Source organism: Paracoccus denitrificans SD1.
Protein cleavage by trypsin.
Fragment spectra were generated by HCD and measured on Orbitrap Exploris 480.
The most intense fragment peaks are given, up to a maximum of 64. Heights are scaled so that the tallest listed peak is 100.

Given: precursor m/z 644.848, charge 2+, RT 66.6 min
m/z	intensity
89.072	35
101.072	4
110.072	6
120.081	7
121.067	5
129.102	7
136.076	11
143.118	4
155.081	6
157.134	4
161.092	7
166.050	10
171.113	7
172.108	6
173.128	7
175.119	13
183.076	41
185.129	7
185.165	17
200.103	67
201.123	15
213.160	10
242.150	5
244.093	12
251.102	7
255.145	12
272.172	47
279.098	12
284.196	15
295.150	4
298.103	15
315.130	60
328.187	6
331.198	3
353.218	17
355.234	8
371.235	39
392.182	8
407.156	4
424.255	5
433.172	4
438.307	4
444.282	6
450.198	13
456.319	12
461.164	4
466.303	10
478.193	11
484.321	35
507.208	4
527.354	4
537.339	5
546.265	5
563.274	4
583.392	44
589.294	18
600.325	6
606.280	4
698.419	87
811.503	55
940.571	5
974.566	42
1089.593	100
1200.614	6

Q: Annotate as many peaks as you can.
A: 101.072 (immonium Q), 136.076 (immonium Y), 172.108 (a_2), 175.119 (y_1), 183.076 (b_2-NH3), 185.165 (int. VI-CO), 200.103 (b_2), 213.160 (int. VI), 244.093 (int. QD), 251.102 (int. DY-CO), 255.145 (y_2-NH3), 272.172 (y_2), 279.098 (int. DY), 298.103 (b_3-NH3), 315.130 (b_3), 328.187 (int. IDV), 392.182 (int. DYI), 407.156 (int. QDY), 450.198 (a_4), 461.164 (b_4-NH3), 478.193 (b_4), 484.321 (y_4), 507.208 (int. DYID), 583.392 (y_5), 600.325 (y_10-H2O^2), 698.419 (y_6), 811.503 (y_7), 974.566 (y_8), 1089.593 (y_9)

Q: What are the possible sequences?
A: AQDYIDVIVPR
Confidence: high

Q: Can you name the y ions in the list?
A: y1, y2, y4, y5, y6, y7, y8 and y9.